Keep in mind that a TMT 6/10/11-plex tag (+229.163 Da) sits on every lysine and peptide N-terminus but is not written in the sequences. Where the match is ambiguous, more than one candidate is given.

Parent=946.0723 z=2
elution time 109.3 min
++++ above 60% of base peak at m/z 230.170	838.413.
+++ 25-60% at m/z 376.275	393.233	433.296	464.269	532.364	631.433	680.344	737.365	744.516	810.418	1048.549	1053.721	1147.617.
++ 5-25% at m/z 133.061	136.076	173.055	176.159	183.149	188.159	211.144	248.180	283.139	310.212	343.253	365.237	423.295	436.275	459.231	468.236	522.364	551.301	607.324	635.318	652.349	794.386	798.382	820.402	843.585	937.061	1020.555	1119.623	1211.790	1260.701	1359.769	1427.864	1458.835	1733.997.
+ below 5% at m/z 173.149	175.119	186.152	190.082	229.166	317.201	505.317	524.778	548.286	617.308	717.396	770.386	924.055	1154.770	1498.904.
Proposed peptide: YASEGTPLVLVVGK (prob. 99%)
Modifications: only the fixed ones
Monoisotopic mass: 1890.1232 Da
Share of listed intensity explained: 85%
Backbone bonds with an ion: 12 of 13
Protein match: Cytoplasmic aconitate hydratase (Irp-1A, Q9NFX3)
Protein positions: 772-785
Stretches of unproven order: P7-L8
Labelled peaks: 136.076 = immonium Y | 183.149 = internal PL-CO | 211.144 = internal PL | 230.170 = intact tag | 310.212 = internal PLV | 365.237 = a1 | 376.275 = y1 | 393.233 = b1 | 423.295 = internal PLVL | 433.296 = y2 | 436.275 = a2 | 464.269 = b2 | 522.364 = internal PLVLV | 532.364 = y3 | 551.301 = b3 | 631.433 = y4 | 652.349 = a4 | 680.344 = b4 | 737.365 = b5 | 744.516 = y5 | 810.418 = a6 | 820.402 = b6-H2O | 838.413 = b6 | 843.585 = y6 | 937.061 = precursor-H2O²⁺ | 1020.555 = a8 | 1048.549 = b8 | 1053.721 = y8 | 1119.623 = a9 | 1147.617 = b9 | 1154.770 = y9 | 1211.790 = y10 | 1260.701 = b10 | 1359.769 = b11 | 1427.864 = y12 | 1458.835 = b12 | 1498.904 = y13

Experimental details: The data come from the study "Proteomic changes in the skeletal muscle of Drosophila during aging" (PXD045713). Species sampled: Drosophila melanogaster. Recorded for this sample: run type: fraction series; strain: w1118; material: thorax (skeletal muscle), male; mixed conditions: age 1 week and 8 weeks; fraction: 3. Digestion: trypsin. Instrument used: Orbitrap Fusion. Fragmentation used: HCD.